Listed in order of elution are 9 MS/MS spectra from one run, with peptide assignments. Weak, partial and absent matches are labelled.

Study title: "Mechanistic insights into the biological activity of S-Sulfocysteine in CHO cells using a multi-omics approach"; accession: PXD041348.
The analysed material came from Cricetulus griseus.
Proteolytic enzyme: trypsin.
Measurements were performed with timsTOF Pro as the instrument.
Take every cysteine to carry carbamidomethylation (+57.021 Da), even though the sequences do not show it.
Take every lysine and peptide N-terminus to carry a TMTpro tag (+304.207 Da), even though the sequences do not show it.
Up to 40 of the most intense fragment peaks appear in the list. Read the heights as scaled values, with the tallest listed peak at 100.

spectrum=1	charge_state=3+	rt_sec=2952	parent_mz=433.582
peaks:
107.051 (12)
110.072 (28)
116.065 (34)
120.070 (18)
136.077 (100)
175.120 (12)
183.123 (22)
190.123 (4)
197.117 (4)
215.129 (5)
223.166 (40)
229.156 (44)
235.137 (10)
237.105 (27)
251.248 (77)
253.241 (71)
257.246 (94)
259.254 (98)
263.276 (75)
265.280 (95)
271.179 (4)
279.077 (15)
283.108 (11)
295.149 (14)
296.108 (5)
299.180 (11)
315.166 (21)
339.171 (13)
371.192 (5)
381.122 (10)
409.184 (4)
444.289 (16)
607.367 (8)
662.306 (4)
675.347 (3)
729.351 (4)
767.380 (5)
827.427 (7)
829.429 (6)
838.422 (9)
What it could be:
* RACYGVLR [85%]
* other [15%]
Formula: C50[13C]7H96N16[15N]2O14S; Calculated monoisotopic mass: 1297.7250 Da; Observed mass: 1297.724 Da
Peak assignments:
mz,ion
136.08,imm. Y
175.12,y1
271.18,y2-NH3
444.29,y4
607.37,y5
675.35,b3-NH3
767.38,y6
838.42,y7

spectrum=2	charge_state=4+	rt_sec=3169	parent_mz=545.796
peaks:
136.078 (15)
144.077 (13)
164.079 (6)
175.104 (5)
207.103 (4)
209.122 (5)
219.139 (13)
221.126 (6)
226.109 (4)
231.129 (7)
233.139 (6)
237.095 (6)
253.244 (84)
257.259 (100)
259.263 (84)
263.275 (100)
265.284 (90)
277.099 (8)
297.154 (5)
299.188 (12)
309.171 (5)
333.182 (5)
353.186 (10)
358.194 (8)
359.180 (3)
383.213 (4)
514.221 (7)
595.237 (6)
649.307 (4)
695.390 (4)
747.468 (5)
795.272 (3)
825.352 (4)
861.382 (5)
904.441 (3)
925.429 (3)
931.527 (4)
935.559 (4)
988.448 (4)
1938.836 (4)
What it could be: unidentified
Observed mass: 2179.155 Da

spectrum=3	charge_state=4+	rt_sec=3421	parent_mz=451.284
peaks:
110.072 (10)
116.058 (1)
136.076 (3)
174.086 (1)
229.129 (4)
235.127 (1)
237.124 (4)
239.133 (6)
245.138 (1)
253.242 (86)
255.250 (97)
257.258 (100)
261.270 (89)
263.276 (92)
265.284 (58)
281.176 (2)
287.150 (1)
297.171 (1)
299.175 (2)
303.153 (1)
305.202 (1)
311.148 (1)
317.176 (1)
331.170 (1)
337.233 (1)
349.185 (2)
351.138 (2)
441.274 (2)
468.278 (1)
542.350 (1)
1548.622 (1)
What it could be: unassigned
Observed mass: 1801.107 Da

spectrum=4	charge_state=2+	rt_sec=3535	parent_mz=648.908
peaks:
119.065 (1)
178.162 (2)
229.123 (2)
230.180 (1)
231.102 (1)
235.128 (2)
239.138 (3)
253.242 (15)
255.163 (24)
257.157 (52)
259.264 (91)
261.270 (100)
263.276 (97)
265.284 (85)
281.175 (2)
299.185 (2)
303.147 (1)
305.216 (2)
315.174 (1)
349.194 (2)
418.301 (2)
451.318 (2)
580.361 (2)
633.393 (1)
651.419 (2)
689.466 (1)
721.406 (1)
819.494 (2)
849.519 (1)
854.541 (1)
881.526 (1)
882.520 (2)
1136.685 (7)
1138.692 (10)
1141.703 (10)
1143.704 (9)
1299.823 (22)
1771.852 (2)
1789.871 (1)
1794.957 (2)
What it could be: none found
Observed mass: 1295.801 Da

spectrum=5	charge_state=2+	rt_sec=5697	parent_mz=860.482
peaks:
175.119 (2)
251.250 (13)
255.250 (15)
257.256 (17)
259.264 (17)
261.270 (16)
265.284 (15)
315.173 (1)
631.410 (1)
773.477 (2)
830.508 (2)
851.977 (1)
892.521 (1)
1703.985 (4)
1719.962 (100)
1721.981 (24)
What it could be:
* GSLNLTQLQQASR [60%]
* other [40%]
Observed mass: 1718.949 Da
Peak assignments:
mz,ion
175.12,y1
315.17,y3-H2O
851.98,parent-NH3++
1719.96,parent

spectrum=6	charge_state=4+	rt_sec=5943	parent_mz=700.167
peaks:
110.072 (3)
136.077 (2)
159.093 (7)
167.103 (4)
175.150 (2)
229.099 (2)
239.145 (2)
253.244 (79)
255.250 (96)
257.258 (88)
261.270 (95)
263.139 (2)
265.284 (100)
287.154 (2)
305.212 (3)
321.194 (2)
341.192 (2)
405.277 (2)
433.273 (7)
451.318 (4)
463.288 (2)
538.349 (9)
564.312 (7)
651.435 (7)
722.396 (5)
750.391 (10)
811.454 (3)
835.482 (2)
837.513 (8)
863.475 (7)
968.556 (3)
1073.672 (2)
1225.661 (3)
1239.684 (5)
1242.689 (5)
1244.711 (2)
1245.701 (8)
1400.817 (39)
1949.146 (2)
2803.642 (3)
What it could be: no reliable match
Observed mass: 2796.639 Da

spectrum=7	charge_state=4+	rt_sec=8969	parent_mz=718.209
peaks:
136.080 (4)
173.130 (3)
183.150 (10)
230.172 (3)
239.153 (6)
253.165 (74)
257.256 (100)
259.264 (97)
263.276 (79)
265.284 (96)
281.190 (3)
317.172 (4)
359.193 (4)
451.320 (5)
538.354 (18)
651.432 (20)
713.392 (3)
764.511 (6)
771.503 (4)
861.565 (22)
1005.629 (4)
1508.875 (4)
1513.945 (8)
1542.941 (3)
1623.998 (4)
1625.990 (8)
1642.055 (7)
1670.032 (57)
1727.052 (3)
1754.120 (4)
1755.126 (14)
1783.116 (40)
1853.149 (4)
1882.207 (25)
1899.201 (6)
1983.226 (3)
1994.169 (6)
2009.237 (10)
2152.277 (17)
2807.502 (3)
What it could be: no peptide assigned
Observed mass: 2868.807 Da

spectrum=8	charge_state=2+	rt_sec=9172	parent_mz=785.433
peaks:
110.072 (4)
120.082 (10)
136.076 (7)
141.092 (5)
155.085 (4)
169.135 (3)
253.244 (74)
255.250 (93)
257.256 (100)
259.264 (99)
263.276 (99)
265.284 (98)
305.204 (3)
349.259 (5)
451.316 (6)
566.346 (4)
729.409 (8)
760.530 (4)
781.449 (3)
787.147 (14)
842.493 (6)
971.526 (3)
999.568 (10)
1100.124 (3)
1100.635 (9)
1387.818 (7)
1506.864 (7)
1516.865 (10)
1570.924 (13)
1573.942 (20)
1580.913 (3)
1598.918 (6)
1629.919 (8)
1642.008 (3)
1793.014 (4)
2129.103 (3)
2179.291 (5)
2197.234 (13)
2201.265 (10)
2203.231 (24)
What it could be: unassigned
Observed mass: 1568.851 Da

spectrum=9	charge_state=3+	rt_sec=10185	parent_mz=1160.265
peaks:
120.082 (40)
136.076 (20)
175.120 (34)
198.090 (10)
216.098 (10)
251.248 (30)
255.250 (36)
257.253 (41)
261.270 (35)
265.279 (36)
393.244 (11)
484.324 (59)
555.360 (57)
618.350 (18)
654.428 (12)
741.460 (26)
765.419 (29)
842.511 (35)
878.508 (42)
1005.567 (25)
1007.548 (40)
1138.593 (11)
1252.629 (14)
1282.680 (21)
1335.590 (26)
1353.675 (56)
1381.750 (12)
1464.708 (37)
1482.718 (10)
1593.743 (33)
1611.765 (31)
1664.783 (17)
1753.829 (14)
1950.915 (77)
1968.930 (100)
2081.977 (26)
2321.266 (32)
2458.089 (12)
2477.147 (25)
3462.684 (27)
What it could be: unknown
Observed mass: 3477.773 Da
Several fragments fit a peptide of similar m/z: NQAFIEMNTEEAANTMVNYYTSVAPVLR, 3+, precursor 1160.91. Ions: y1 175.12, y4 484.32, y5 555.36, b3 618.35, y6 654.43, y7 741.46, b4 765.42, y8 842.51, b5 878.51, y9 1005.57, b6 1007.55, b7 1138.59, b8 1252.63, y11 1282.68, b9 1353.68, y12 1381.75, b10 1482.72, b11 1611.77, b13 1753.83, b15 1968.93